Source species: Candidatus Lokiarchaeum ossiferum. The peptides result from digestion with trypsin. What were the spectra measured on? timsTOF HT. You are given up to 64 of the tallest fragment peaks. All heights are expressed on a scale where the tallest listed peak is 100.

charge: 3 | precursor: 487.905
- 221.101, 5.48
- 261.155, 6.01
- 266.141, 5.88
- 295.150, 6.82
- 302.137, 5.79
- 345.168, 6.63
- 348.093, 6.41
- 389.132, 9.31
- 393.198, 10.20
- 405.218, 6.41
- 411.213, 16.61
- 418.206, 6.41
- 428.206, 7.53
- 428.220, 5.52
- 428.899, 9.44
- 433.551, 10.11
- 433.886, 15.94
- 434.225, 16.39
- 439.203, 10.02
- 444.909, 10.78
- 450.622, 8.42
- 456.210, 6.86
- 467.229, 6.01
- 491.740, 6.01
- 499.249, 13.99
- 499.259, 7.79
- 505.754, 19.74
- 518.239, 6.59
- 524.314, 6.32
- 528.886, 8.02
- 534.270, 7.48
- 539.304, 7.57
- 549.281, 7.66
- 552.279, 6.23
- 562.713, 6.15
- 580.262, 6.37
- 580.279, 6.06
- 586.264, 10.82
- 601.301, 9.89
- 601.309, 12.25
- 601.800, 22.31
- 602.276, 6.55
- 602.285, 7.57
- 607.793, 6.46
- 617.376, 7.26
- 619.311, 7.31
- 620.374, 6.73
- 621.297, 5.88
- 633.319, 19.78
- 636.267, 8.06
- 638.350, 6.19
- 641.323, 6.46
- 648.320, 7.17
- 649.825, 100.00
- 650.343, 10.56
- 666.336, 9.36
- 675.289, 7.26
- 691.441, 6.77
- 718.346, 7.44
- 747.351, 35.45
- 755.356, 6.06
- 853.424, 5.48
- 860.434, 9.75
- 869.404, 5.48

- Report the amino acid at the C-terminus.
  Lysine, K.

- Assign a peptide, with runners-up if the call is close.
  1) YPGFHINWWNK: very high

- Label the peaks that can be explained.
  261.155 (y2), 433.551 (y10(3+)), 433.886 (y10(3+) M+1), 499.249 (y7(2+)), 601.301 (y9(2+)), 602.276 (b5), 633.319 (y4), 641.323 (y10-17(2+)), 649.825 (y10(2+)), 666.336 (internal-PGFHIN), 747.351 (y5), 860.434 (y6)